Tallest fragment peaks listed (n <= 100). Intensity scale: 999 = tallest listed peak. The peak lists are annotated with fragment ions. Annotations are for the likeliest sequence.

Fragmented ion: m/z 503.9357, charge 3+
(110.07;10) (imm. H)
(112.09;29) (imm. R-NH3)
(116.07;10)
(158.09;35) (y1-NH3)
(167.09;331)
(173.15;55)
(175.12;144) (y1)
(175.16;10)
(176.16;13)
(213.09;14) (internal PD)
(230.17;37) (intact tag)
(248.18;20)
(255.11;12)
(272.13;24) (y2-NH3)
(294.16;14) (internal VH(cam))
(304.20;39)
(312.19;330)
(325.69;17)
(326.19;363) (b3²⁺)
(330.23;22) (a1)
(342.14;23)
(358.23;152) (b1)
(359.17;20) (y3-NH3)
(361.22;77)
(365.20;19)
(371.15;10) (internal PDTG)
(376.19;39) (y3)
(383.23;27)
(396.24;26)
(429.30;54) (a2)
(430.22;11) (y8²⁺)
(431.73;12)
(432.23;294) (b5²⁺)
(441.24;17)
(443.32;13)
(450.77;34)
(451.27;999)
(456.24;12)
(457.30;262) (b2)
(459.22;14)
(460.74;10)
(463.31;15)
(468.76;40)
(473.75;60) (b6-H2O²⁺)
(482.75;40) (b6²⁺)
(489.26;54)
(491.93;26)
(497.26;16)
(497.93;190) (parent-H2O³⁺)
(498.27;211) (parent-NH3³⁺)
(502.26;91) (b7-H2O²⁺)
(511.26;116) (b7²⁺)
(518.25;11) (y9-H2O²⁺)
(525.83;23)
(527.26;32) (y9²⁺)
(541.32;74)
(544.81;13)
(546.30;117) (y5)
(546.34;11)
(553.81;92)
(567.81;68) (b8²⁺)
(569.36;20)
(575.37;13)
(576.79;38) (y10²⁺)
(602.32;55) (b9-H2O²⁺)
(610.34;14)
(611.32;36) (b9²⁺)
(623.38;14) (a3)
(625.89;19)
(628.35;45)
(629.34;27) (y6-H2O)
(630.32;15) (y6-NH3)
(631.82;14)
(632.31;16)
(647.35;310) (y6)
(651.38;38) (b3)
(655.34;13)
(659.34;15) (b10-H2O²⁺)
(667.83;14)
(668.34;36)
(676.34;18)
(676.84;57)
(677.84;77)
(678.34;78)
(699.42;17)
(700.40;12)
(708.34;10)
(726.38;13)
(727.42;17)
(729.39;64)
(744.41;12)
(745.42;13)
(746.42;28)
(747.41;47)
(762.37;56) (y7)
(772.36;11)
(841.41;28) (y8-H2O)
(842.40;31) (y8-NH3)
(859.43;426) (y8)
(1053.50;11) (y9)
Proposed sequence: (tmt)-QVH(cam)PDTGISNR (probable)
PTMs: a TMT 6/10/11-plex tag on the N-terminus and carbamidomethylation on H3
Elemental formula: C60[13C]4H105N20[15N]O21
Theoretical neutral mass: 1508.7898 Da
Error: -3.0 ppm
Explained intensity: 53%
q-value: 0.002
Protein match: Histone H2B (CTHT_0048210, G0SAY2)
Location: 61-71
Organism: Chaetomium thermophilum
Observed mass: 1508.785 Da
Order taken from the database: none

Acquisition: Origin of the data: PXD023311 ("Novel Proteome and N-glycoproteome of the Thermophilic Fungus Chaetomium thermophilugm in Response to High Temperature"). Material from Thermochaetoides thermophila was analysed. Sample conditions: strain: CGMCC 3.17990; material: mycelium; medium: CCM medium; time: 3 days growth; temperature: 30, 50 and 55 °C mixed in one TMT set; fraction: 14. Proteolytic enzyme: trypsin. Mass spectrometer Q Exactive Plus, fragmentation HCD.